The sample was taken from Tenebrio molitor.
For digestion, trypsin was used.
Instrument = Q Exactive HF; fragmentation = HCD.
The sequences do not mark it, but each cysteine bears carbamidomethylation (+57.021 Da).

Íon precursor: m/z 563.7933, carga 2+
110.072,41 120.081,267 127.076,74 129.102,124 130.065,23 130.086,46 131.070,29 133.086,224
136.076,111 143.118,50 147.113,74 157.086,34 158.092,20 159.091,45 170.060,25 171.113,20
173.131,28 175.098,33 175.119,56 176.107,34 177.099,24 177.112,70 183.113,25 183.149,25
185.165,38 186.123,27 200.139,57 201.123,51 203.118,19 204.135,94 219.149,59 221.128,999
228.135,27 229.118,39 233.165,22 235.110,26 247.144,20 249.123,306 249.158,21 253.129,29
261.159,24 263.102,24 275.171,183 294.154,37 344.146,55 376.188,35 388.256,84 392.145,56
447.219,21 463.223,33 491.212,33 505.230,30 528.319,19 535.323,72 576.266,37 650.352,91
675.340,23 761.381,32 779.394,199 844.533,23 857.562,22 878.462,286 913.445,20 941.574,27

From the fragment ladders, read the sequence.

The precursor sits at m/z 563.7933 with charge 2+, so the neutral mass is 1125.572 Da.

Starting from water plus a proton (19.018), the y series reads from the C-terminus:
y1 147.113: +128.095 = K
y2 204.135: +57.022 = G
y3 275.171: +71.036 = A
y4 388.256: +113.085 = L/I
y5 535.323: +147.067 = F
y6 650.352: +115.029 = D
y7 779.394: +129.042 = E
y8 878.462: +99.068 = V
MH+ exceeds the last y ion by 248.12, corresponding to tentatively F + T, order unknown

Reading, N- to C-terminus: [248.12 Da]VEDFLAGK (unresolved stretches are given as masses). L = Leu or Ile.

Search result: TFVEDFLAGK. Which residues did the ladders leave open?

- TF: calculated 248.116, observed 248.12
Calculated mass 1125.571 Da; observed 1125.572 Da.

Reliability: confident, 99%
Annotated peaks:
- 147.11: y1
- 204.14: y2
- 275.17: y3
- 388.26: y4
- 535.32: y5
- 650.35: y6
- 779.39: y7
- 878.46: y8
- 249.12: b2
- 129.10: y1-H2O
- 130.09: y1-NH3
- 186.12: y2-H2O
- 761.38: y7-H2O
- 221.13: a2
- 201.12: int. VE-CO
- 219.15: int. FV-CO
- 229.12: int. VE
- 233.17: int. FL-CO
- 247.14: int. FV
- 261.16: int. FL
- 263.10: int. DF
- 344.15: int. VED
- 376.19: int. FVE
- 392.15: int. EDF
- 491.21: int. FVED
- 505.23: int. EDFL
- 120.08: immonium F